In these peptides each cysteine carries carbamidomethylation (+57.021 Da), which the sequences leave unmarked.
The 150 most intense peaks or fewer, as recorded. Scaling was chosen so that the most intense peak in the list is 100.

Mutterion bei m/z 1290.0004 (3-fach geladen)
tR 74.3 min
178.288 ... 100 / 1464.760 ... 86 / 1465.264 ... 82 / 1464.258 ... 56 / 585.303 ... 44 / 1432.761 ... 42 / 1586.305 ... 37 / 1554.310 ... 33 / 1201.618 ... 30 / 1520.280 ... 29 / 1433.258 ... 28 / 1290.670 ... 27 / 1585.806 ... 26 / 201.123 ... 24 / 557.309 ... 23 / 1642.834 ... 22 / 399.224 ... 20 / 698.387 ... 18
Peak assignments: {"201.123": "a2", "399.224": "b4", "557.309": "a5", "585.303": "b5", "698.387": "b6", "1201.618": "y23^2", "1464.258": "y28^2", "1464.760": "y28^2 iso1", "1465.264": "y28^2 iso2", "1585.806": "y30^2", "1586.305": "y30^2 iso1"}
Ranking: {"DLIGWIDQPSVELSNALM(+15.99)HHPDINLILATGGPGMVK": "30%", "DLIGWIDQPSVELSNALMHHPDINLILATGGPGM(+15.99)VK": "30%", "something else": "40%"}
The doubt is over which residue is modified.

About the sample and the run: Origin (species): Escherichia coli. Anti-FLAG pulldown with TEV elution; sulfo-SDA crosslinking (50-1000 µM) with UV stimulation at 365 nm; LysC/trypsin digestion; Superdex peptide SEC fractionation; nanoLC on 50 cm EASY-Spray C18; Orbitrap Fusion Lumos DDA with HCD; xiSEARCH. Sample conditions: run type: fraction series; strain: K12; material: affinity pull-down eluate from cell lysate; genotype: SPA-tagged yacL; treatment: anti-FLAG pull-down, bait YacL; extract: sulfo-SDA crosslinked tryptic peptides, peptide size exclusion fraction; fraction: SEC fraction 05. The proteins had been digested by trypsin. Acquisition was done on Orbitrap Fusion Lumos.